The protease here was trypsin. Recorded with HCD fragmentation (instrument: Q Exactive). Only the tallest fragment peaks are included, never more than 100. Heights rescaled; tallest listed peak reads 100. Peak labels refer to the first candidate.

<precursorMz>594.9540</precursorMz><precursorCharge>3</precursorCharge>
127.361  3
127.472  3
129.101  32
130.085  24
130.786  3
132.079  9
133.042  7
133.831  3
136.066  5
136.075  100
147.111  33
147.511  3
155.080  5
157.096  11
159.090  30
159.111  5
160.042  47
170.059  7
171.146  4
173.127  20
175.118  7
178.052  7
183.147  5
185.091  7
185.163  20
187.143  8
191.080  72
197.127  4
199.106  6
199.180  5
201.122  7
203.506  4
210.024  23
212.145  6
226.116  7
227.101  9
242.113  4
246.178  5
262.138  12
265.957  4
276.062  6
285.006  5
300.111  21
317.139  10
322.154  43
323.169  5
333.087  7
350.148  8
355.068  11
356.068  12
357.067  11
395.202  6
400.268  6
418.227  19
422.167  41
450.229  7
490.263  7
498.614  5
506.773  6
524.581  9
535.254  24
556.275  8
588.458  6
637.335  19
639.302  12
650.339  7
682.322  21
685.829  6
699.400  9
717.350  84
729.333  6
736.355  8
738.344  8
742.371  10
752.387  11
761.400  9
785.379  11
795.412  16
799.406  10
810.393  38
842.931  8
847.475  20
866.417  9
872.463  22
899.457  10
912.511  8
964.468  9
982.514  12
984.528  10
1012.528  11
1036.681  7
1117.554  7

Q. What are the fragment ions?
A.
* 136.08 = Y immonium
* 717.35 = y11++
* 322.15 = a2
* 422.17 = y3
* 810.39 = y12++
* 147.11 = y1
* 129.10 = y1-H2O
* 159.09 = W immonium
* 535.25 = y4
* 130.09 = y1-NH3
* 682.32 = y5
* 637.34 = y10++
* 795.41 = y6
* 262.14 = y2
* 350.15 = b2
* 1117.55 = y9
* 133.04 = C(cam) immonium
* 323.17 = internal PPQ

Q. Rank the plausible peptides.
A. YWC[+57.0215]RPPQIFLC[+57.0215]DK
Certainty: 99%
Close rivals: n/a

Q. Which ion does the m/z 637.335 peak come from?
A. mz=637.335; ion=y10++; description=the last 10 residues (RPPQIFLCDK), charge 2+

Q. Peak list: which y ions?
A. y1, y2, y3, y4, y5, y6, y9, y10, y11 and y12.

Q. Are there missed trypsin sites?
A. No.